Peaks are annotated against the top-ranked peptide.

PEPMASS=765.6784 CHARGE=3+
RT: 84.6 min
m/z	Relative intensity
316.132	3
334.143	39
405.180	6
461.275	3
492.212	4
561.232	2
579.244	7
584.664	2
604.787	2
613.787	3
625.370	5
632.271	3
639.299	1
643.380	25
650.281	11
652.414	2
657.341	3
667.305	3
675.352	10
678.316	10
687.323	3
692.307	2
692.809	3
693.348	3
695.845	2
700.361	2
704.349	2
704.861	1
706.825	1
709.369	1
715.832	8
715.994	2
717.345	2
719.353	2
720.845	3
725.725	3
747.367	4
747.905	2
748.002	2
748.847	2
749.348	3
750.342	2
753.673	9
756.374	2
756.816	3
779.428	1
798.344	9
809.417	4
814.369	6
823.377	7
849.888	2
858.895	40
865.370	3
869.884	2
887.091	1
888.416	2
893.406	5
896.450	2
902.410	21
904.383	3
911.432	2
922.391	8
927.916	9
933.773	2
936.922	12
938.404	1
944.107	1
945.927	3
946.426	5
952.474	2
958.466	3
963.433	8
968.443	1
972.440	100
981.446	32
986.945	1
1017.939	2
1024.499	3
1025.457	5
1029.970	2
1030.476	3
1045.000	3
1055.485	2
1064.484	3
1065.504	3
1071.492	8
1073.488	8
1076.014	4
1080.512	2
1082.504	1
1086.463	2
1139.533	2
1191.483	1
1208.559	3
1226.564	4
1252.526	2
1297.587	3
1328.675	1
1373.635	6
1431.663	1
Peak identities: y3 = 334.143, y4 = 405.180, y5 = 492.212, y6 = 579.244, y7 = 650.281, y9 = 865.370, y10 = 922.391, b7 = 809.417, b8 = 896.450, b9 = 1024.499, b10 = 1139.533, b11 = 1226.564, b12 = 1373.635, y3-H2O = 316.132, y6-H2O = 561.232, y7-H2O = 632.271, y10-H2O = 904.383, b11-H2O = 1208.559
Match: FPPPQELSQDSFGSQASSAPSM, probability 0.99
Modified residues: none | Molecular formula: C99H147N25O36S | Precursor error: -1.2 ppm | Intensity explained: 19% | Cleavages seen: 12 of 21 | Protein's organism: Mus musculus | Measured neutral mass: 2294.013 Da

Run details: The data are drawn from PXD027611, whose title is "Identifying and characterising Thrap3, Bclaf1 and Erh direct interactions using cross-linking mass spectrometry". Taxon: Mus musculus. Experimental condition: strain: mouse embryonic stem cells; material: nuclear extract; treatment: DSSO cross-linking; extract: anti-ARID1A immunoprecipitation, high-pH reversed-phase fractionated. The proteins had been digested by trypsin. The instrument in this experiment was Orbitrap Fusion Lumos; ions were fragmented by CID.